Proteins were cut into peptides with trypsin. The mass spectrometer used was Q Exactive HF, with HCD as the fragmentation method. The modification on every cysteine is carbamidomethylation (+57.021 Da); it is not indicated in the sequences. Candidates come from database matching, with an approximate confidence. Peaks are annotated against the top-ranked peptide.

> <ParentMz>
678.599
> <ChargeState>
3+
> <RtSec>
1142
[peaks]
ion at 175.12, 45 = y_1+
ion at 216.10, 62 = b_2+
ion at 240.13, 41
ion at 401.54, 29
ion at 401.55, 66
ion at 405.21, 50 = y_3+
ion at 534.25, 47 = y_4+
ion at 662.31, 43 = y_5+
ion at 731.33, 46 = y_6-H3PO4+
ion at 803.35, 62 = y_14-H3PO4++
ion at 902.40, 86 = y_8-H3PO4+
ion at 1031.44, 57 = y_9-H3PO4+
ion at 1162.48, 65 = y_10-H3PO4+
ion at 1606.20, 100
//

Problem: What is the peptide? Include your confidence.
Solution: TNDGEEKMEGNS(+79.97)QETER
Certainty: 99%
Runners-up: n/a

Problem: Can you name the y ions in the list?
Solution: y1, y3, y4 and y5.

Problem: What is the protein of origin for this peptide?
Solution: snRNA-activating protein complex subunit 1 (SNAPC1, Q16533), residues 239 to 255.

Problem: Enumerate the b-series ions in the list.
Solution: b2.

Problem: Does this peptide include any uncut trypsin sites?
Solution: Count: 1. Location: after K7.